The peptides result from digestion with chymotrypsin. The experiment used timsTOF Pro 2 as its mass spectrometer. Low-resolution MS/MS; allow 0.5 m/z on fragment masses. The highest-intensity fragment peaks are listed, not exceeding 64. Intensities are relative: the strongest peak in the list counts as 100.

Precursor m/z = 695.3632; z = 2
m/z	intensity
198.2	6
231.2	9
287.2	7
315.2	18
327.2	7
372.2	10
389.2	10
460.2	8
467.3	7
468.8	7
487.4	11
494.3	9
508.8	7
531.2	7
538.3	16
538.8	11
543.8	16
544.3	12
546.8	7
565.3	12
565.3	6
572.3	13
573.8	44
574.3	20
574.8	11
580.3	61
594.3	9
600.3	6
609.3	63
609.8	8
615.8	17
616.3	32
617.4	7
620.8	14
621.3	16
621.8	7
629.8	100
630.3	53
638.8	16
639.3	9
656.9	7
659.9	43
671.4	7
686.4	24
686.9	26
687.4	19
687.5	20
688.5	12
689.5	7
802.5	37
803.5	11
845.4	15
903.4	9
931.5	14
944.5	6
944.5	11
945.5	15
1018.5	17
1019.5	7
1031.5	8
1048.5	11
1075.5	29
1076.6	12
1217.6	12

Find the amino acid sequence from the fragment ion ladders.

The precursor ion (m/z 695.3632, charge 2+) has a neutral mass of 1388.712 Da.

With water plus a proton (19.018) as the starting point, the y ladder from the C-terminus reads:
y2 231.2: +212.2 = tentatively D + P, or L/I + V, order unknown
y4 487.4: +256.2 = a mass that would fit K/Q + K/Q
y5 616.3: +128.9 = E
y6 687.5: +71.2 = A
y7 802.5: +115.0 = D
y8 931.5: +129.0 = E
y9 1018.5: +87.0 = S
y10 1075.5: +57.0 = G
y12 1217.6: +142.1 = a mass that would fit A + A
Subtracting the last y ion from MH+: 172.1 = tentatively A + T, or D + G, order unknown

In the b series, reading runs from the N-terminus and begins at a proton (1.007):
b(n) 315.2: +314.2 = tentatively K/Q + W, order unknown
b(n) 372.2: +57.0 = G
b(n) 903.4: +531.2 = residues left unassigned
b(n) 1031.5: +128.1 = K/Q
Spacing between the final b ion and MH+ minus water: 340.2 = residues left unassigned

Between the cleavages of b 1031.5 and y 231.2, by the precursor mass: 128.0 = K/Q

That gives <172.1><142.1>GSEDAE(K/Q)(K/Q)<212.2>; these steps do not settle the rest.

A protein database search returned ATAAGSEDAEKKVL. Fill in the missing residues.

172.1 Da is AT, whose residues add up to 172.085.
142.1 Da is AA, whose residues add up to 142.074.
212.2 Da is VL, whose residues add up to 212.152.
Calculated mass 1388.715 Da; observed 1388.712 Da.

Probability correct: 0.99
What each peak is: 231.2 is y2 | 287.2 is a4 | 315.2 is b4 | 372.2 is b5 | 487.4 is y4 | 538.3 is y10++ | 573.8 is y11++ | 580.3 is b12++ | 600.3 is y12-H2O++ | 609.3 is y12++ | 616.3 is y5 | 617.4 is y5 M+1 | 629.8 is b13++ | 659.9 is y13++ | 686.4 is parent-H2O++ | 687.5 is y6 | 802.5 is y7 | 803.5 is y7 M+1 | 903.4 is b10 | 931.5 is y8 | 1018.5 is y9 | 1019.5 is y9 M+1 | 1031.5 is b11 | 1075.5 is y10 | 1076.6 is y10 M+1 | 1217.6 is y12